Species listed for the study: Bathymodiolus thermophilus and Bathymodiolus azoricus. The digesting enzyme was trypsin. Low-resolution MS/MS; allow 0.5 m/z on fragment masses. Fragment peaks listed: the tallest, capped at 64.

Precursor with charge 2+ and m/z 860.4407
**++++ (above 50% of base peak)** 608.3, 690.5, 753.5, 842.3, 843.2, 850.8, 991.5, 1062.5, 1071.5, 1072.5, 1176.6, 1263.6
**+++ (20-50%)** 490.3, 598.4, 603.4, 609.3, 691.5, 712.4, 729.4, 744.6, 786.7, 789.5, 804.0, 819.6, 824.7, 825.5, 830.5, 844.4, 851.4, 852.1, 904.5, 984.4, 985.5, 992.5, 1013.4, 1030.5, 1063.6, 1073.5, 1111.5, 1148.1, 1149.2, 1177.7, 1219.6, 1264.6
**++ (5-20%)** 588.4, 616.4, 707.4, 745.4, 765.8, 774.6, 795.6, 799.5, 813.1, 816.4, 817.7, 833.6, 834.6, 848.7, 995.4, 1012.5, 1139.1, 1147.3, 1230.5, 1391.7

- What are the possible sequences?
  #1 ITNQSNASDVSITEIK | secure, 99%

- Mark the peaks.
  y4: 490.3
y5: 603.4
y6: 690.5
y6 iso1: 691.5
b7-NH3: 712.4
b7: 729.4
y14^2+: 753.5
y7: 789.5
y15^2+: 804.0
b8: 816.4
prec-H2O^2+: 851.4
y8: 904.5
y9: 991.5
y9 iso1: 992.5
b10-H2O: 1012.5
b10-NH3: 1013.4
b10: 1030.5
y10: 1062.5
y10 iso1: 1063.6
y11: 1176.6
y11 iso1: 1177.7
b12: 1230.5
y12: 1263.6
y12 iso1: 1264.6
y13: 1391.7

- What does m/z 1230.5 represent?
  The ion observed at m/z 1230.5 is b12. It represents the first 12 residues (ITNQSNASDVSI), charge 1+.

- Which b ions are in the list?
  b7, b8, b10 and b12.

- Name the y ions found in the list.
  y4, y5, y6, y7, y8, y9, y10, y11, y12, y13, y14 and y15.